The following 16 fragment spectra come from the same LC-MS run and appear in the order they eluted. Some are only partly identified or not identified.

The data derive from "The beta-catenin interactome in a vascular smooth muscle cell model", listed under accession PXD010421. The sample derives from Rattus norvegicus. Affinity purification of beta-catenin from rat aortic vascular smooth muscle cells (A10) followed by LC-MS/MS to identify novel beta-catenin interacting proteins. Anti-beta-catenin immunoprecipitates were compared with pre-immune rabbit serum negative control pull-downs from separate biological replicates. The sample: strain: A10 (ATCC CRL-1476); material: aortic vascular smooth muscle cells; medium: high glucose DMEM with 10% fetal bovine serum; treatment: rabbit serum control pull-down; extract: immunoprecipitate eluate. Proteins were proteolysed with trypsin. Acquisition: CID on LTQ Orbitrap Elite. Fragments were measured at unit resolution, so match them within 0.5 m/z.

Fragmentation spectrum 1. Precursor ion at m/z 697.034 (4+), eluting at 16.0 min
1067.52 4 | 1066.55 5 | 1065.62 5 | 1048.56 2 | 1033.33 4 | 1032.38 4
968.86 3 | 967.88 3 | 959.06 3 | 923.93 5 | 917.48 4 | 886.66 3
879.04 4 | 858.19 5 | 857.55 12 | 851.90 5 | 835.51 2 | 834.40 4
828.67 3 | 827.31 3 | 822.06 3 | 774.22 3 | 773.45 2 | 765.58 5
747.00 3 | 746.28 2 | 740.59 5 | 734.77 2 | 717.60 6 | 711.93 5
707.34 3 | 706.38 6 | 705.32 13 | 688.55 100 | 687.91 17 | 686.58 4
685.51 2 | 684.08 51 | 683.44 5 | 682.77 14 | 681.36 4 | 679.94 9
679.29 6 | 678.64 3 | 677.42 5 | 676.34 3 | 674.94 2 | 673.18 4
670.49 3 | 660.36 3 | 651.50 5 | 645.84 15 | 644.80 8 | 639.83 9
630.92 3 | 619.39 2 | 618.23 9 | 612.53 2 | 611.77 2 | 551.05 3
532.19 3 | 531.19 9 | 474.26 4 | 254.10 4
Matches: no reliable match

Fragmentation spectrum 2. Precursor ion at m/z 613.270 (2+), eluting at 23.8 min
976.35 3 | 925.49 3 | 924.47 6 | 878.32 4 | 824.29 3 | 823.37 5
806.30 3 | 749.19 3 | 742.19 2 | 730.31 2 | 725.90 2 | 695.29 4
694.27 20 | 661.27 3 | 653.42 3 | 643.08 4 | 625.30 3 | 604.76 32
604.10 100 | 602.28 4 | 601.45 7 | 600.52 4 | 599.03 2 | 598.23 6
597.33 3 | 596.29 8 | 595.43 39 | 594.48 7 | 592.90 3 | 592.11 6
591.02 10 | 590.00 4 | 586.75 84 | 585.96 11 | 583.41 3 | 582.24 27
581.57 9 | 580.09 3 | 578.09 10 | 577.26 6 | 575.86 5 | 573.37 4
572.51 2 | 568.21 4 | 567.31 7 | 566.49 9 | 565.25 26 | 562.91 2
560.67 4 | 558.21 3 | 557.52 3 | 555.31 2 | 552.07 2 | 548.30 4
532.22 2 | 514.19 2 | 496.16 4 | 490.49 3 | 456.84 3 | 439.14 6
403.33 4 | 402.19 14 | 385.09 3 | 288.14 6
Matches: {"[Carbamidomethyl]-EDTEEYNLR": 0.55, "E[Carbamidomethyl]DTEEYNLR": 0.15, "ED[Carbamidomethyl]TEEYNLR": 0.05}
The site of the modification is ambiguous.
Fragment assignments under the best match: y(2) = 288.14, y(3) = 402.19, y(4) = 565.25, y(5) = 694.27, y(6) = 823.37, y(7) = 924.47, b(4) = 532.22, b(5) = 661.27, b(6) = 824.29, b(4)-H2O = 514.19, b(5)-H2O = 643.08, p-H2O++ = 604.10, y(3) M+1 = 403.33, y(5) M+1 = 695.29, y(7) M+1 = 925.49

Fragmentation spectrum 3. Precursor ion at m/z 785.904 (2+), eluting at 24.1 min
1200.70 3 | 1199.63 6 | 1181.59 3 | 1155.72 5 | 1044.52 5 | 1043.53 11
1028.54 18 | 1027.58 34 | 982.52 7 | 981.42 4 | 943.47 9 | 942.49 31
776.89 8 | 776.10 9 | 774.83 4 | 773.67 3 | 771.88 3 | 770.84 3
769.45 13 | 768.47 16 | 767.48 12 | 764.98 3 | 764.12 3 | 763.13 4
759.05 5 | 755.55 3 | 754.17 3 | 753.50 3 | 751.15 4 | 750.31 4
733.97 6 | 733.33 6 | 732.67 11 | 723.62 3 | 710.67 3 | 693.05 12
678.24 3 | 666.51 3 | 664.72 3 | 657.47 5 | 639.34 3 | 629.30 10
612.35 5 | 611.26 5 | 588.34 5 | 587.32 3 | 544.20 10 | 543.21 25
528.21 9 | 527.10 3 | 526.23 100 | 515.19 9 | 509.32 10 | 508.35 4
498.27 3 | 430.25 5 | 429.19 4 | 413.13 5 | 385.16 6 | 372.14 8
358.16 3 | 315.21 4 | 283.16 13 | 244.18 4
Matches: {"[Carbamidomethyl]-TVGNVTPPAQM[Oxidation]VQR": 0.40}
Fragment assignments: y(8) = 942.49, y(9) = 1043.53, y(12)++ = 657.47, b(3) = 315.21, b(4) = 429.19, b(5) = 528.21, b(6) = 629.30, y(3)-NH3 = 385.16, b(6)-H2O = 611.26, b(6)-NH3 = 612.35, y(8) M+1 = 943.47, y(9) M+1 = 1044.52

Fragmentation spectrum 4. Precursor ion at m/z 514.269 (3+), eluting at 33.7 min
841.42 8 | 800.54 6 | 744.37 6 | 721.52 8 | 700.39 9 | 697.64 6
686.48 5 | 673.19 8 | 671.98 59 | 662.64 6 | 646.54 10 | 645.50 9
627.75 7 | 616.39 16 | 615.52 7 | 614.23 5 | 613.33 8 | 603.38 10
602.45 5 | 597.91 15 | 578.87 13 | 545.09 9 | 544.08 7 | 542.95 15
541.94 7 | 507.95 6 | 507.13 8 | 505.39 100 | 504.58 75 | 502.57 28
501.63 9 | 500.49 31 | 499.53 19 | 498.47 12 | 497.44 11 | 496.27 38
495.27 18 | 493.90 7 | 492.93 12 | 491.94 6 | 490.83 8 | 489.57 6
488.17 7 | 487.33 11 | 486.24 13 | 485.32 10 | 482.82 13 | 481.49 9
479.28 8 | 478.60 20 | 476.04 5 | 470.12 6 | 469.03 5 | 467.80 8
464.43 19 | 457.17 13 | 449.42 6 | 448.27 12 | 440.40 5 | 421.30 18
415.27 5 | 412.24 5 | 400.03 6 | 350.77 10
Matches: {"VVHH[Carbamidomethyl]LGPATDFYK": 0.55, "VVH[Carbamidomethyl]HLGPATDFYK": 0.15}
The site of the modification is ambiguous.
Fragment assignments under the best match: y(3) = 457.17, y(6) = 744.37, y(7) = 841.42, y(7)++ = 421.30, y(10)++ = 603.38, y(11)++ = 671.98, y(12)++ = 721.52, y(12)+++ = 481.49, b(6) = 700.39, b(6)++ = 350.77, b(9)++ = 485.32, b(10)++ = 542.95, b(11)++ = 616.39

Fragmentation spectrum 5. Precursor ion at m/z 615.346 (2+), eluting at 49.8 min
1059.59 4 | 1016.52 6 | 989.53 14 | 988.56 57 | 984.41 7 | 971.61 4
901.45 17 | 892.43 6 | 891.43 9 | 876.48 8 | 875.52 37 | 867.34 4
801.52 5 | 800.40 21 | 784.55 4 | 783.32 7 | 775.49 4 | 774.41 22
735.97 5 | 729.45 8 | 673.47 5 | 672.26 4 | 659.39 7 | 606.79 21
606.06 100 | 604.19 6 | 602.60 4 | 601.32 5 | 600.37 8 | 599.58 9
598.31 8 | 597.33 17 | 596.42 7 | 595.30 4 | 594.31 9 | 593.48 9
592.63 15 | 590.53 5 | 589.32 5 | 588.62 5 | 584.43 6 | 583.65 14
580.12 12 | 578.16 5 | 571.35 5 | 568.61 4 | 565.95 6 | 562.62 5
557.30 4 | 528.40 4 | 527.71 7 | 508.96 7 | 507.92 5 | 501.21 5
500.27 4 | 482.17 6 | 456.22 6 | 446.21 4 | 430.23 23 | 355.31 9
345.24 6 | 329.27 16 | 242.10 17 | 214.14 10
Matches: {"[Carbamidomethyl]-IALTDNSLVAR": 0.80}
Fragment assignments: y(3) = 345.24, y(6) = 659.39, y(7) = 774.41, y(8) = 875.52, y(9) = 988.56, y(10) = 1059.59, b(2) = 242.10, b(3) = 355.31, b(4) = 456.22, b(5) = 571.35, y(5)-NH3 = 528.40, y(9)-NH3 = 971.61, a(2) = 214.14, p-H2O++ = 606.06, y(7) M+1 = 775.49, y(8) M+1 = 876.48, y(9) M+1 = 989.53

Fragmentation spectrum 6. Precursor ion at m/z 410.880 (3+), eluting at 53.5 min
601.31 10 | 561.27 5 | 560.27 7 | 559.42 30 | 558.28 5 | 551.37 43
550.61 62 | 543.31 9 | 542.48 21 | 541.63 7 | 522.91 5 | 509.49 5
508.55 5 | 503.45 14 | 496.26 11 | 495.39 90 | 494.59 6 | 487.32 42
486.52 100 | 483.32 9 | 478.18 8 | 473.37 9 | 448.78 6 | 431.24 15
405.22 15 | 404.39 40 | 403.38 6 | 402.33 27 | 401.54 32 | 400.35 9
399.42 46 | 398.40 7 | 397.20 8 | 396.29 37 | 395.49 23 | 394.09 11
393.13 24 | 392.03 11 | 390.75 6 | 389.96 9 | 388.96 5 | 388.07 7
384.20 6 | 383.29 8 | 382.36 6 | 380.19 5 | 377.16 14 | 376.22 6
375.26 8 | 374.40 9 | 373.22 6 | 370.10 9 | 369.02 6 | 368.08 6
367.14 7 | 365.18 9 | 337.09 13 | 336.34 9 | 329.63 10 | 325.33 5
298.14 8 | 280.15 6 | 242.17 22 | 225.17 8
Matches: {"KIIM[Oxidation]GLDKMK plus a calcium ion in place of two protons (+37.947 Da), site not determined": 0.30, "KIIMGLDKM[Oxidation]K with a calcium ion in place of two protons (+37.947 Da); the site is not settled": 0.20}
The site of the modification is ambiguous.
Fragment assignments under the best match: y(6)++ = 365.18, y(8)++ = 495.39, b(2) = 242.17, b(6)++ or y(5)++ = 337.09, y(4) or b(5) = 559.42

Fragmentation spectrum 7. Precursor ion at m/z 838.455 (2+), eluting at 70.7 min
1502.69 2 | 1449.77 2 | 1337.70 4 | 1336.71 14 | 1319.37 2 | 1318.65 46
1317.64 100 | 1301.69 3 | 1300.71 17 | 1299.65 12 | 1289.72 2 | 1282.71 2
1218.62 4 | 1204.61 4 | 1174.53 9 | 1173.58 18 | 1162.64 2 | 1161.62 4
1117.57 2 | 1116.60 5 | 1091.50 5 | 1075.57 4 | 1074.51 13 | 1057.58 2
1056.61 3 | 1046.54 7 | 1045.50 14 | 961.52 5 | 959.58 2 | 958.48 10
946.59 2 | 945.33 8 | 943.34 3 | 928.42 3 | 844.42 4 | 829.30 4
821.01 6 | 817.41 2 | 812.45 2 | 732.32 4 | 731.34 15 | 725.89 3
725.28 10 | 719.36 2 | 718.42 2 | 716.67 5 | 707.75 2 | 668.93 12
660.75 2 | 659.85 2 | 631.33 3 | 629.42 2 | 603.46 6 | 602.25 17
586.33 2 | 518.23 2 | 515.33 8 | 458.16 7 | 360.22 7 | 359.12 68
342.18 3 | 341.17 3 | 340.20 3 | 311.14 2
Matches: {"NKNNASLSKSVGVSNR picked at isotope +1": 0.75, "N[Deamidated]KNNASLSKSVGVSNR": 0.10}
The 1 Da shift has two readings: isotope or deamidation.
Fragment assignments under the best match: y(6) = 631.33, y(7) = 718.42, y(12) = 1204.61, y(13) = 1318.65, b(6) = 629.42, b(13) = 1299.65, y(3)-NH3 = 359.12, y(11)-NH3 = 1116.60, y(13)-H2O = 1300.71, b(3)-NH3 = 340.20, b(7)-NH3 = 725.28, b(8)-NH3 = 812.45, b(13)-NH3 = 1282.71, y(3)-NH3 M+1 = 360.22, y(11)-NH3 M+1 = 1117.57

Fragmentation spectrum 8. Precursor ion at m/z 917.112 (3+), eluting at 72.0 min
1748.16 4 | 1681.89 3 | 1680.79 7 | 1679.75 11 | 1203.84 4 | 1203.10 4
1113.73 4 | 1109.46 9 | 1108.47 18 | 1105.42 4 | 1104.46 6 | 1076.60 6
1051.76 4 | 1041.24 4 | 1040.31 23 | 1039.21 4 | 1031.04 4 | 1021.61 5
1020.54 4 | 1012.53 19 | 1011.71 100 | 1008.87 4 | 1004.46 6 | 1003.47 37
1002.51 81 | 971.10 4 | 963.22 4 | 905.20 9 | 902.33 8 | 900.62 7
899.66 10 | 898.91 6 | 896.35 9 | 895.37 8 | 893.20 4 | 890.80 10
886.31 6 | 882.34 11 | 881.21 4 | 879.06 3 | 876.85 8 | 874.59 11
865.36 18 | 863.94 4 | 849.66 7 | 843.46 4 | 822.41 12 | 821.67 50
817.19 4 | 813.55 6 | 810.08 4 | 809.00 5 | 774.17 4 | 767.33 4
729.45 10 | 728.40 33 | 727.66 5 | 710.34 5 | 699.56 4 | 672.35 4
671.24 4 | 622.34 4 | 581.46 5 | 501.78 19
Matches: {"[Carbamidomethyl]-LLDSLEPPGEPGPSTSIPENDTVDGR": 0.35}
Fragment assignments: y(8) = 905.20, y(9) = 1002.51, y(9)++ = 501.78, y(16)++ = 821.67, y(19)++ = 963.22, y(20)++ = 1011.71, b(6) = 728.40, b(10) = 1108.47, b(17)++ = 874.59, b(6)-H2O = 710.34, b(16)-H2O++ = 809.00, b(17)-H2O++ = 865.36, b(6) M+1 = 729.45, y(9) M+1 = 1003.47, b(10) M+1 = 1109.46

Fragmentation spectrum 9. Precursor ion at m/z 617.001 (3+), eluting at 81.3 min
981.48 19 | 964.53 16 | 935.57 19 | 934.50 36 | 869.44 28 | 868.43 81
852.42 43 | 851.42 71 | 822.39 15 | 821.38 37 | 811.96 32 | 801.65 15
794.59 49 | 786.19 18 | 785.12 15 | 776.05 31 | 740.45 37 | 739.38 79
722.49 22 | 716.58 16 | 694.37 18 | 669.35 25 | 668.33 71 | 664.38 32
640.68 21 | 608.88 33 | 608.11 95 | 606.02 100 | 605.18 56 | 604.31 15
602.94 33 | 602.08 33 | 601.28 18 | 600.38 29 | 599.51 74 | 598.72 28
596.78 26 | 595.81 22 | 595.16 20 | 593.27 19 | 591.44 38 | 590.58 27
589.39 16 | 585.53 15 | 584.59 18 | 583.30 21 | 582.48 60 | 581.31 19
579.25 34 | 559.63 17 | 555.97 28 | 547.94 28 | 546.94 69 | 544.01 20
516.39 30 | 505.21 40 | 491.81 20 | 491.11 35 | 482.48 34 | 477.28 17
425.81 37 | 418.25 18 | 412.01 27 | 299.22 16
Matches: {"[Carbamidomethyl]-QLYHLGVIEAYSGLTK": 0.70}
Fragment assignments: y(4) = 418.25, y(5) = 505.21, y(6) = 668.33, y(7) = 739.38, y(14)++ = 776.05, b(2) = 299.22, b(9)++ = 555.97, b(10)++ = 591.44, b(12)++ = 716.58, b(14)++ = 801.65, b(4)-H2O = 581.31, y(9)++ or b(8)++ = 491.11, y(13)++ or b(5)-H2O = 694.37, y(8) or b(7) = 868.43, y(9) or b(8) = 981.48, y(6) M+1 = 669.35, y(7) M+1 = 740.45

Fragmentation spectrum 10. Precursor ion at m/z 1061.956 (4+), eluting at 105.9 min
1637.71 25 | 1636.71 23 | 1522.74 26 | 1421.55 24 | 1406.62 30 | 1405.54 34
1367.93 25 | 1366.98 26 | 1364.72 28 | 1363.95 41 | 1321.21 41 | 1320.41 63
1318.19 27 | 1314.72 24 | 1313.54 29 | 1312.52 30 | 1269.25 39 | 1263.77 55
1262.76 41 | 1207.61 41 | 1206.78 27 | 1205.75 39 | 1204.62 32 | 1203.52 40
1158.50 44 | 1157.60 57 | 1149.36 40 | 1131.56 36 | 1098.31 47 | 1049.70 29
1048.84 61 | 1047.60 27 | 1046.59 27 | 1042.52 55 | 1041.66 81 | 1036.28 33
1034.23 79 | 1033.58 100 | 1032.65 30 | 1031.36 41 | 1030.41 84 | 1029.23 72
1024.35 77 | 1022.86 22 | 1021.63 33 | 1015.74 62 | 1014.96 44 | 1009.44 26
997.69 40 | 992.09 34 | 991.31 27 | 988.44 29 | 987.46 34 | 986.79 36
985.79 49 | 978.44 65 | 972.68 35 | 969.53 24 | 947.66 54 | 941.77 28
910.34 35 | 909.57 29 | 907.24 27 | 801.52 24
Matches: {"DYGPRPDADSESDNSDNNTIFVQGLGEGVSTDQVGEFFK with a calcium ion in place of two protons (+37.947 Da) (unlocalised)": 0.40}
Fragment assignments: y(8) = 969.53, y(10) = 1157.60, y(19)++ = 1041.66, y(20)++ = 1098.31, y(23)++ = 1262.76, y(24)++ = 1320.41, y(25)++ = 1363.95, b(7) = 801.52, b(9) = 987.46, b(11) = 1203.52, b(13) = 1405.54, y(22)++ or b(22)++ = 1205.75, y(10) M+1 = 1158.50, b(11) M+1 = 1204.62, b(13) M+1 = 1406.62

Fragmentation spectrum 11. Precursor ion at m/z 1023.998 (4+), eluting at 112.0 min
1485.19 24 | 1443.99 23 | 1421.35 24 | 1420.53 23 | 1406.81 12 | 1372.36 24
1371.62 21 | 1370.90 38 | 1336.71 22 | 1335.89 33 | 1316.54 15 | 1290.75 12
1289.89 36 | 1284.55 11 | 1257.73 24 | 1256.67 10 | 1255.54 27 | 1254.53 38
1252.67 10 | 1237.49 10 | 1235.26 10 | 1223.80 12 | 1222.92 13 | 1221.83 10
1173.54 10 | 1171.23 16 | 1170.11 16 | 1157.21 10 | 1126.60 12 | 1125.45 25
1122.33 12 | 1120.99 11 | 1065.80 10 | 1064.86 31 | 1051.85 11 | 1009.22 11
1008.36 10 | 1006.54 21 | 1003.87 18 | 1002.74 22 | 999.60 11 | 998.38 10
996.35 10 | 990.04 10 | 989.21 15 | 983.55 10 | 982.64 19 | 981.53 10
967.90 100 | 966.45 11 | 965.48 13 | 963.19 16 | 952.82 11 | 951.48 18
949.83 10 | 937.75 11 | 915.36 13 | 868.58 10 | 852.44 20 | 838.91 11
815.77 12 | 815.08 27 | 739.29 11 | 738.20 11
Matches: {"IIPTLEEGLQLPSPTATSQLPLESDAVEC[Carbamidomethyl]LNYQHYK and a calcium ion in place of two protons (+37.947 Da), position not fixed by the fragments": 0.40}
Fragment assignments: y(5) = 738.20, y(6) = 852.44, y(7) = 965.48, y(8) = 1125.45, y(9) = 1254.53, y(21)++ = 1252.67, y(34)+++ = 1289.89, b(19)++ = 989.21, b(26)++ = 1370.90, b(27)++ = 1420.53, y(8) M+1 = 1126.60, y(9) M+1 = 1255.54

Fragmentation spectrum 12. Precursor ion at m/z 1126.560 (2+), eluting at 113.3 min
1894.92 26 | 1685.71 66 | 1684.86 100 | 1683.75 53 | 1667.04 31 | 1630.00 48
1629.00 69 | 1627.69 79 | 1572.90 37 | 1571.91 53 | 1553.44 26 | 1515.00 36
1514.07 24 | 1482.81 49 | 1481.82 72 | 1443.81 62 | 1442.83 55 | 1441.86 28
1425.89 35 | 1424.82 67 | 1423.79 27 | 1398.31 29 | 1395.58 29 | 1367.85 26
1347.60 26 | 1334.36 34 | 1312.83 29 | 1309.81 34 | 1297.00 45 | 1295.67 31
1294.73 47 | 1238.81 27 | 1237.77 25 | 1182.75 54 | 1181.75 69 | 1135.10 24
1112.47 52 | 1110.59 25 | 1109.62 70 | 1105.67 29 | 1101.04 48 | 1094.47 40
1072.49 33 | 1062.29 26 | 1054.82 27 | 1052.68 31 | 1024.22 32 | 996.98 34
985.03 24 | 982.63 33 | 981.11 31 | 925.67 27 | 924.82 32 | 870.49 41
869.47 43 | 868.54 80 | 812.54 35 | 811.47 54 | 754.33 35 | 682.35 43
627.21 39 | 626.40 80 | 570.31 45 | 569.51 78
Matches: {"EYFGQFGEIEAIE[Carbamidomethyl]LPIDPK": 0.55, "EYFGQFGEIE[Carbamidomethyl]AIELPIDPK": 0.05}
The site of the modification is ambiguous.
Fragment assignments under the best match: y(5) = 569.51, y(6) = 682.35, y(7) = 868.54, y(9) = 1052.68, y(10) = 1181.75, y(11) = 1294.73, y(12) = 1423.79, y(14) = 1627.69, y(18)++ = 1062.29, b(14) = 1683.75, b(6)-H2O = 754.33, y(7) M+1 = 869.47, y(10) M+1 = 1182.75, y(11) M+1 = 1295.67

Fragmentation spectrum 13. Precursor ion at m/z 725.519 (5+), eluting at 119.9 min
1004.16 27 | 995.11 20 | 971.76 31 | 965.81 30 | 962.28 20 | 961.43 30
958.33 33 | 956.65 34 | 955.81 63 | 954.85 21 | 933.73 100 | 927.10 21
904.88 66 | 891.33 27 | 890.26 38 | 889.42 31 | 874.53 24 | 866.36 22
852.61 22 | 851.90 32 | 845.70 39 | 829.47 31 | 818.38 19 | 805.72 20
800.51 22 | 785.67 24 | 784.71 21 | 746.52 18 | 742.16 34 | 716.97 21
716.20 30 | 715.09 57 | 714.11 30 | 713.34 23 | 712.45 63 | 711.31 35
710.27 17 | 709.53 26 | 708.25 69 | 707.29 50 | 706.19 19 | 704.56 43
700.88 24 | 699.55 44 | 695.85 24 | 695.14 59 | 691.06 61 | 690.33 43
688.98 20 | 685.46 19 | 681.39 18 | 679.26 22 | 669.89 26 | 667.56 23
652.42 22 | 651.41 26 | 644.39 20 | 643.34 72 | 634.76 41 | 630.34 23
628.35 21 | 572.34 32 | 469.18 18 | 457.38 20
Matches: {"HDSEQDNSDNNTIFVQGLGENVTIESVADYFK with a calcium ion in place of two protons (+37.947 Da); the site is not settled": 0.40}
Fragment assignments: y(4) = 572.34, y(5) = 643.34, y(6) = 742.16, y(7) = 829.47, y(8) = 958.33, y(17)++ = 954.85, y(18)++ = 1004.16, b(4) = 469.18, b(6) = 712.45, b(12)++ = 679.26, y(3) or b(8)++ = 457.38, y(5) M+1 = 644.39, b(6) M+1 = 713.34

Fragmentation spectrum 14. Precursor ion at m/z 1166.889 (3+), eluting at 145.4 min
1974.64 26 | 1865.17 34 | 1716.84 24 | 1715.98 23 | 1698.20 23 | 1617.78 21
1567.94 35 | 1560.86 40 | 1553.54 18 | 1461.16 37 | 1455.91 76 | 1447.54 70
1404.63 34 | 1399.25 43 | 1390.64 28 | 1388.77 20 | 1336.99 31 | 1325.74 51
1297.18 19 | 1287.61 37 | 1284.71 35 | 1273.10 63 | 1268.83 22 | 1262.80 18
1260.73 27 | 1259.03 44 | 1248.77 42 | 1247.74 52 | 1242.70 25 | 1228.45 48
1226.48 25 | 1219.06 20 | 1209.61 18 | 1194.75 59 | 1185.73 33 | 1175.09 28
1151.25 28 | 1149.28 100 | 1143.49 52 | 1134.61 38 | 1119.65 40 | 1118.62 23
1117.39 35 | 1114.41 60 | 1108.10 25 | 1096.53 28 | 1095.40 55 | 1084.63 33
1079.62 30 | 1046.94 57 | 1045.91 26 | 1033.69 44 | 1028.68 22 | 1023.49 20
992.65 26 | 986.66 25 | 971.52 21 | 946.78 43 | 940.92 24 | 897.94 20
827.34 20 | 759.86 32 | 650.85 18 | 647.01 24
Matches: {"IEDNLITFVC[Carbamidomethyl]ETATSSC[Carbamidomethyl]PLVYLDGYTSPGFK picked at isotope +1": 0.60}
Fragment assignments: y(10) = 1084.63, y(11) = 1247.74, b(9)-NH3 = 1028.68, y(9) or b(17)++ = 971.52, y(11) M+1 = 1248.77

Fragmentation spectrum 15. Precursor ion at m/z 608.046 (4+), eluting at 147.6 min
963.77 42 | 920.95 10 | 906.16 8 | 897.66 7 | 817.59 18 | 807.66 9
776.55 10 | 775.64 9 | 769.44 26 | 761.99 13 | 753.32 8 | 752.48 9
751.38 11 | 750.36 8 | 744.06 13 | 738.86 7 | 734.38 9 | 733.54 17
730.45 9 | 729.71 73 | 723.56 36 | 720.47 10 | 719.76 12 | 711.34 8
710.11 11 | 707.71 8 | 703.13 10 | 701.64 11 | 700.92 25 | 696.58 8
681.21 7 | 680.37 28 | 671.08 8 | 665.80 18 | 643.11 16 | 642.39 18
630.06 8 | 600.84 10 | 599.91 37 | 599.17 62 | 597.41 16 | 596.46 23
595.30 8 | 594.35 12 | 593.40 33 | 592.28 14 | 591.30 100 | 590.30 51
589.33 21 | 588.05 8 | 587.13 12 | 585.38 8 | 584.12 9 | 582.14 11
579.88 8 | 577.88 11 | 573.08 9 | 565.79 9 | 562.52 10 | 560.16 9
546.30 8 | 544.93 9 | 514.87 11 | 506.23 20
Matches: {"NEFLSPELVAAASAVADSLPFDK, carrying a potassium ion in place of a proton (+37.956 Da) at an undetermined site": 0.40}
Fragment assignments: y(4) = 506.23, y(12)++ = 630.06, y(19)++ = 963.77, b(5) = 591.30, b(18)++ = 906.16, y(11)-H2O++ = 585.38, y(14)++ or b(14)++ = 700.92, y(15)++ or b(15)++ = 750.36, b(5) M+1 = 592.28

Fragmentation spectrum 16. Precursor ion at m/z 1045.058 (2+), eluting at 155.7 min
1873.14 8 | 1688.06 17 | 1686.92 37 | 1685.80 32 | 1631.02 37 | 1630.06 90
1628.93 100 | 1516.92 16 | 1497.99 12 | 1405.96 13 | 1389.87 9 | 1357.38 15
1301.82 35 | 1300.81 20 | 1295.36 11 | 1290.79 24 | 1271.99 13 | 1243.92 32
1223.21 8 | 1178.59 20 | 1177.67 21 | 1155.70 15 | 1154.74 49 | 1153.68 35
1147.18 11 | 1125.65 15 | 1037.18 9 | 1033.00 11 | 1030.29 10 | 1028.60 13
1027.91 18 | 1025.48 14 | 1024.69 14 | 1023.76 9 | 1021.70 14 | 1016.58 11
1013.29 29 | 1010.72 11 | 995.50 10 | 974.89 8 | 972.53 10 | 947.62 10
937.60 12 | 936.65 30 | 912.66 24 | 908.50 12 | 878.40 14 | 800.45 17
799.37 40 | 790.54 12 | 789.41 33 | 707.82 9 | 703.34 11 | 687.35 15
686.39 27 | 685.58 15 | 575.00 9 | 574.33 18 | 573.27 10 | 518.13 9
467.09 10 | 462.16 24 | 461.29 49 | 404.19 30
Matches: {"[Carbamidomethyl]-DVTEALILQLFSQIGPC[Carbamidomethyl]K": 0.70}
Fragment assignments: y(3) = 404.19, y(4) = 461.29, y(5) = 574.33, y(7) = 789.41, y(8) = 936.65, y(10) = 1177.67, y(11) = 1290.79, y(13) = 1516.92, b(5) = 573.27, b(6) = 686.39, b(7) = 799.37, b(8) = 912.66, b(10) = 1153.68, b(11) = 1300.81, b(14) = 1628.93, a(10) = 1125.65, b(6) M+1 = 687.35, y(7) M+1 = 790.54, b(7) M+1 = 800.45, y(8) M+1 = 937.60, b(14) M+1 = 1630.06